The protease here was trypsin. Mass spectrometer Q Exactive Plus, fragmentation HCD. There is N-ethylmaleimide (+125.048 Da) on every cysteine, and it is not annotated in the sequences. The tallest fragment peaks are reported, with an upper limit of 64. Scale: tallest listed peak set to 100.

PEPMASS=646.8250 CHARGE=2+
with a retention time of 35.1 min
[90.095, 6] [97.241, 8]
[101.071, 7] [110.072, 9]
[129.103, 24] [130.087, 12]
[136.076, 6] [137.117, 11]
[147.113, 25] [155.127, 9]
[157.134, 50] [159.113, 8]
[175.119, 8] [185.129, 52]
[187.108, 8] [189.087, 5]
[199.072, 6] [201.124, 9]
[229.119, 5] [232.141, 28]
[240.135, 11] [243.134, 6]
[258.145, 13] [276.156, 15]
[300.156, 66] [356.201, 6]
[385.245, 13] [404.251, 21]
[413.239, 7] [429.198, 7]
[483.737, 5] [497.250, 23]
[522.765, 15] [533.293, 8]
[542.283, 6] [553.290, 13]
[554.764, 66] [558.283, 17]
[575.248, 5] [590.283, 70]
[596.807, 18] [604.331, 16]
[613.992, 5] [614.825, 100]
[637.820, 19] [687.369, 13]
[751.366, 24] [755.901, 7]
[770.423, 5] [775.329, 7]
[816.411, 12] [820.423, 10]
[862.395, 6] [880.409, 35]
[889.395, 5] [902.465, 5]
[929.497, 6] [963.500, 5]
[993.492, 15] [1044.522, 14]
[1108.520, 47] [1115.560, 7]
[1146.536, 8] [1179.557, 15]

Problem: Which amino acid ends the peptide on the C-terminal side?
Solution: Lysine, written K.

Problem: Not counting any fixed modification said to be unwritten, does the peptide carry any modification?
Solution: Yes, the peptide bears oxidation on M6.

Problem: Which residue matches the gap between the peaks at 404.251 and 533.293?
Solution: The distance between the peaks is 129.042, which fits the residue mass of glutamate (E), 129.043.

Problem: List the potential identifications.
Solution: IADLEM[+15.9949]AEKEK
Assignment confidence: 99%

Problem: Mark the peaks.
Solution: 614.825: precursor-CH4SO++, 590.283: y10++, 554.764: y9++, 300.156: b3, 185.129: b2, 157.134: a2, 1108.520: y9, 880.409: y7, 147.113: y1, 129.103: y1-H2O, 751.366: y6, 497.250: y8++, 404.251: y3, 637.820: precursor-H2O++, 558.283: y10-CH4SO++, 604.331: y5, 522.765: y9-CH4SO++, 276.156: y2, 993.492: y8, 1179.557: y10, 1044.522: y9-CH4SO, 258.145: y2-H2O, 385.245: a4, 687.369: y6-CH4SO, 130.087: y1-NH3, 816.411: y7-CH4SO, 201.124: int DL-CO, 1146.536: b10, 533.293: y4, 429.198: int ADLE, 413.239: b4, 1115.560: y10-CH4SO, 542.283: b5, 862.395: y7-H2O, 929.497: y8-CH4SO, 243.134: int LE, 229.119: int DL, 889.395: b8

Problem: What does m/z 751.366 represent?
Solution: m/z 751.366 is identified as y6, representing the last 6 residues (MAEKEK), charge 1+.

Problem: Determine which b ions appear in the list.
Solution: b2, b3, b4, b5, b8 and b10.

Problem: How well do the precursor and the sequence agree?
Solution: Expected m/z 646.8238; deviation +1.9 ppm.